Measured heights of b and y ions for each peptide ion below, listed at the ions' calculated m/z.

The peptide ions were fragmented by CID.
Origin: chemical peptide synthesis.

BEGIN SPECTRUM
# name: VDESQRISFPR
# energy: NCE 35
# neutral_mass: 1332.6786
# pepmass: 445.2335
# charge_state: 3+
peak_mz, int, ion
175.12, 1, y1
210.12, 1, y3^2+
215.10, 12, b2
253.64, 1, y4^2+
272.17, 1, y2
310.18, 1, y5^2+
344.15, 2, b3
358.17, 2, b6^2+
388.23, 2, y6^2+
414.71, 3, b7^2+
419.24, 4, y3
431.18, 1, b4
452.26, 5, y7^2+
458.23, 1, b8^2+
495.78, 20, y8^2+
506.27, 8, y4
559.24, 1, b5
560.30, 100, y9^2+
580.29, 1, b10^2+
617.81, 74, y10^2+
619.36, 3, y5
715.34, 1, b6
775.46, 1, y6
828.42, 1, b7
915.45, 1, b8
1062.52, 1, b9
END SPECTRUM

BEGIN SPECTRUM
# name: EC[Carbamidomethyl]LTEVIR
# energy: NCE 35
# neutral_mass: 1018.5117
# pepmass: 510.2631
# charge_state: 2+
peak_mz, int, ion
175.12, 33, y1
258.66, 1, y4^2+
288.20, 67, y2
290.08, 9, b2
309.18, 1, y5^2+
365.73, 5, y6^2+
387.27, 77, y3
403.16, 5, b3
445.74, 3, y7^2+
504.21, 1, b4
516.31, 59, y4
617.36, 100, y5
633.25, 1, b5
730.45, 48, y6
732.32, 2, b6
845.41, 2, b7
890.48, 1, y7
END SPECTRUM

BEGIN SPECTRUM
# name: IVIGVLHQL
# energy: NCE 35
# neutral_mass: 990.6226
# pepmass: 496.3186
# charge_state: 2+
peak_mz, int, ion
213.16, 39, b2
260.16, 4, y2
305.19, 1, y5^2+
326.24, 9, b3
366.74, 1, b7^2+
383.27, 8, b4
390.24, 45, y7^2+
397.22, 12, y3
430.77, 14, b8^2+
439.78, 8, y8^2+
482.33, 26, b5
510.30, 28, y4
595.42, 7, b6
609.37, 9, y5
666.39, 38, y6
732.48, 8, b7
779.48, 100, y7
860.54, 4, b8
878.55, 3, y8
END SPECTRUM

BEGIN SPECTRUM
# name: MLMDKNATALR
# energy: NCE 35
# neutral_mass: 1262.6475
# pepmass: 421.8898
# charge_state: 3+
peak_mz, int, ion
175.12, 1, y1
180.12, 1, y3^2+
230.65, 2, y4^2+
245.13, 13, b2
266.17, 1, y5^2+
288.20, 1, y2
323.19, 1, y6^2+
359.24, 6, y3
367.17, 1, b6^2+
376.17, 3, b3
387.24, 2, y7^2+
402.69, 5, b7^2+
444.75, 8, y8^2+
453.21, 6, b8^2+
460.29, 5, y4
491.20, 1, b4
510.27, 100, y9^2+
531.32, 2, y5
545.28, 1, b10^2+
566.81, 38, y10^2+
619.29, 1, b5
645.37, 1, y6
733.34, 1, b6
773.46, 1, y7
804.37, 1, b7
905.42, 1, b8
END SPECTRUM

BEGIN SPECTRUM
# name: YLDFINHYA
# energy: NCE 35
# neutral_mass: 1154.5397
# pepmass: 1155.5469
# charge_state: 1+
peak_mz, int, ion
390.18, 4, y3
504.22, 13, y4
539.25, 1, b4
617.30, 4, y5
652.33, 1, b5
764.37, 22, y6
766.38, 3, b6
879.40, 6, y7
903.44, 61, b7
1066.50, 100, b8
END SPECTRUM

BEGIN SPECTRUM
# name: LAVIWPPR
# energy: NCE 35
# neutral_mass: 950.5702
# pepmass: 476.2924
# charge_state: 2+
peak_mz, int, ion
175.12, 3, y1
185.13, 16, b2
272.17, 3, y2
278.16, 6, y4^2+
284.20, 28, b3
334.70, 5, y5^2+
369.22, 84, y3
384.23, 29, y6^2+
397.28, 42, b4
419.75, 4, y7^2+
555.30, 100, y4
583.36, 46, b5
668.39, 39, y5
680.41, 2, b6
767.46, 18, y6
777.47, 1, b7
838.49, 2, y7
END SPECTRUM

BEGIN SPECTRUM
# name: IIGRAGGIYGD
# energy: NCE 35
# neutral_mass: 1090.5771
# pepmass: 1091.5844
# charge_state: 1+
peak_mz, int, ion
354.13, 1, y3
440.30, 23, b4
467.21, 3, y4
511.34, 6, b5
524.24, 1, y5
568.36, 3, b6
581.26, 6, y6
625.38, 7, b7
652.29, 2, y7
738.46, 9, b8
808.39, 10, y8
865.42, 28, y9
901.53, 14, b9
958.55, 100, b10
978.50, 9, y10
END SPECTRUM